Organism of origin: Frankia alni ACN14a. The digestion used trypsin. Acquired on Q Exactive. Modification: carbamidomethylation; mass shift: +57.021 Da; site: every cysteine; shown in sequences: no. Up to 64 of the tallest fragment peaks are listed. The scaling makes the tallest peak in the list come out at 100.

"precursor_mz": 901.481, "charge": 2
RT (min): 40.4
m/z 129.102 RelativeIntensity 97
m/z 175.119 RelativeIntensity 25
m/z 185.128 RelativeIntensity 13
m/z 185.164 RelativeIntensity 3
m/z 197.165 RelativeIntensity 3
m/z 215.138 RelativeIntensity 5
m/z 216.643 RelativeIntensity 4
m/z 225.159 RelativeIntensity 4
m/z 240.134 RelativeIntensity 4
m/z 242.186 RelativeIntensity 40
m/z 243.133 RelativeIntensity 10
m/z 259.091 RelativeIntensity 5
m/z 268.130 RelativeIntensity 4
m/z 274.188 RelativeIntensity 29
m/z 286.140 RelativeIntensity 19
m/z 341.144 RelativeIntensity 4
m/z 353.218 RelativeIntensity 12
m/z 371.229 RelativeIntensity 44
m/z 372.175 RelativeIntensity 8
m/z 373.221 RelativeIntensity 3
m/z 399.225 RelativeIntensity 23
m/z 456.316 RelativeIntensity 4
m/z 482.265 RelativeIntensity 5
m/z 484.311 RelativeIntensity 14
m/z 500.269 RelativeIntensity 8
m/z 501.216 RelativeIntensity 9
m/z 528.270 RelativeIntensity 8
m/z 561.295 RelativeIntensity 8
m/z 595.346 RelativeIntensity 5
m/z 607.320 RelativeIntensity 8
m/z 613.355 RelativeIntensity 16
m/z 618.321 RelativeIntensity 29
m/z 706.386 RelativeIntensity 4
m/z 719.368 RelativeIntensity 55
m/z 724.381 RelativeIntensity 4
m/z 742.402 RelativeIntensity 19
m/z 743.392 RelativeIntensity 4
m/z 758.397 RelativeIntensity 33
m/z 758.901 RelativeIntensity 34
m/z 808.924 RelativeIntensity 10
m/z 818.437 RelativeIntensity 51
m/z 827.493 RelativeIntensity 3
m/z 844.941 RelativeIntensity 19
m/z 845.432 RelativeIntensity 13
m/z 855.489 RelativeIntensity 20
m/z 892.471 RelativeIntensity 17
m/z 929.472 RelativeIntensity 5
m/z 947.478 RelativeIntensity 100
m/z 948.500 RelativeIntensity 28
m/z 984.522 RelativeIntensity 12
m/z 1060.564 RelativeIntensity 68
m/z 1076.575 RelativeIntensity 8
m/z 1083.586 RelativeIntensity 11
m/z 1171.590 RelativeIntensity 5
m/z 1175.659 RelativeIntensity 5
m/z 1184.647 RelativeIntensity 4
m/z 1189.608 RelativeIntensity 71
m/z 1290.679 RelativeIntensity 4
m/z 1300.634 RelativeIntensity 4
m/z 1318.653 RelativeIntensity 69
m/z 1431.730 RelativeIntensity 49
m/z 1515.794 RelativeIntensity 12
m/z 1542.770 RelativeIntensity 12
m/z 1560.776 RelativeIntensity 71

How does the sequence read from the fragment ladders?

The precursor is at m/z 901.481, its charge is 2+, and its neutral mass is 1800.947 Da.

Stepping through the y ions from the C-terminus, beginning from water plus a proton (19.018):
y1 175.119: +156.101 = R
y2 274.188: +99.069 = V
y? 561.295: +287.107 = a gap consistent with T + W
y? 618.321: +57.026 = G
y? 719.368: +101.047 = T
y? 818.437: +99.069 = V
y? 947.478: +129.041 = E
y? 1060.564: +113.086 = L/I
y? 1189.608: +129.044 = E
y? 1318.653: +129.045 = E
y? 1431.730: +113.077 = L/I
y? 1560.776: +129.046 = E
Whole peptide (MH+) minus the last y ion: 241.18 = a gap consistent with K + L/I

b ions: N-terminus first, starting mass one proton (1.007):
b2 242.186: +241.179 = a gap consistent with K + L/I
b3 371.229: +129.043 = E
b4 484.311: +113.082 = L/I
b5 613.355: +129.044 = E
b6 742.402: +129.047 = E
b7 855.489: +113.087 = L/I
b8 984.522: +129.033 = E
b9 1083.586: +99.064 = V
b10 1184.647: +101.061 = T

These singly charged ions give only part of the sequence: [241.179]ELEELEVTG[287.107]VR. Mass does not tell L from I, so L stands for either.

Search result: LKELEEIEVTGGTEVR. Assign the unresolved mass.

241.179: LK, 241.179 by calculation
287.107: GTE, 287.112 by calculation
Total: 1800.947 Da calculated, 1800.947 Da from the precursor.

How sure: very high, 99%
Peaks accounted for: 175.119 [y1] | 215.138 [internal EL-CO] | 225.159 [b2-NH3] | 242.186 [b2] | 243.133 [internal EL] | 259.091 [internal EE] | 274.188 [y2] | 353.218 [b3-H2O] | 371.229 [b3] | 372.175 [internal ELE] | 456.316 [a4] | 484.311 [b4] | 500.269 [internal KELE] | 501.216 [internal ELEE] | 561.295 [y5] | 595.346 [b5-H2O] | 613.355 [b5] | 618.321 [y6] | 719.368 [y7] | 724.381 [b6-H2O] | 742.402 [b6] | 818.437 [y8] | 827.493 [a7] | 844.941 [y15++] | 855.489 [b7] | 892.471 [p-H2O++] | 929.472 [y9-H2O] | 947.478 [y9] | 984.522 [b8] | 1060.564 [y10] | 1083.586 [b9] | 1171.590 [y11-H2O] | 1184.647 [b10] | 1189.608 [y11] | 1300.634 [y12-H2O] | 1318.653 [y12] | 1431.730 [y13] | 1542.770 [y14-H2O] | 1560.776 [y14]